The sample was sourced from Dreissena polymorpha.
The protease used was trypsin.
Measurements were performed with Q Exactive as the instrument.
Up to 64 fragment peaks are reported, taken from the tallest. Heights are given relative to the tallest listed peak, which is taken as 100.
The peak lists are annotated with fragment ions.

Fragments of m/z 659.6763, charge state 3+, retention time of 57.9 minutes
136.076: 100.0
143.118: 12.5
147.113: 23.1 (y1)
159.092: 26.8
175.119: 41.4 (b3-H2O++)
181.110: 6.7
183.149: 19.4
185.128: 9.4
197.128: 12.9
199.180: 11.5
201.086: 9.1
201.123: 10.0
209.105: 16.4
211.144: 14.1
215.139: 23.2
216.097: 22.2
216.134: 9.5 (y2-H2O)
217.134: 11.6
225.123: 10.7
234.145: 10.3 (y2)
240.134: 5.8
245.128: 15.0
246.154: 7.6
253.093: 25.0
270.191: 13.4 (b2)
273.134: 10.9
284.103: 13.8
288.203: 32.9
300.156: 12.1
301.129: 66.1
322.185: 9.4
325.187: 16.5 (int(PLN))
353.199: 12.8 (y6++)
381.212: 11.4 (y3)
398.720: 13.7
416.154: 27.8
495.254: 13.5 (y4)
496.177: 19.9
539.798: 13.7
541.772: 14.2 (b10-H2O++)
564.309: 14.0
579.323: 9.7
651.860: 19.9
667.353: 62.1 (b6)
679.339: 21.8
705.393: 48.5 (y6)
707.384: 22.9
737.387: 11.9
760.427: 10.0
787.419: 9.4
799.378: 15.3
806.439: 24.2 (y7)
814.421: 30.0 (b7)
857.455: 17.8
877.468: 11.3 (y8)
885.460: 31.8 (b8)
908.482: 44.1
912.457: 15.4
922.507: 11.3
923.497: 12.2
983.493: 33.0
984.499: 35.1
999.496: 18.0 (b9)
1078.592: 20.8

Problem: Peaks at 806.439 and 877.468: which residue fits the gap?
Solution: With a residue mass of 71.037, alanine (A) matches the gap of 71.029.

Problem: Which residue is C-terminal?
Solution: K, lysine.

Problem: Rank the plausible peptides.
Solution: RLPQGDFANTATPLNFSK
Estimated probability: 99%

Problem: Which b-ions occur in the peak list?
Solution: b2, b6, b7, b8 and b9.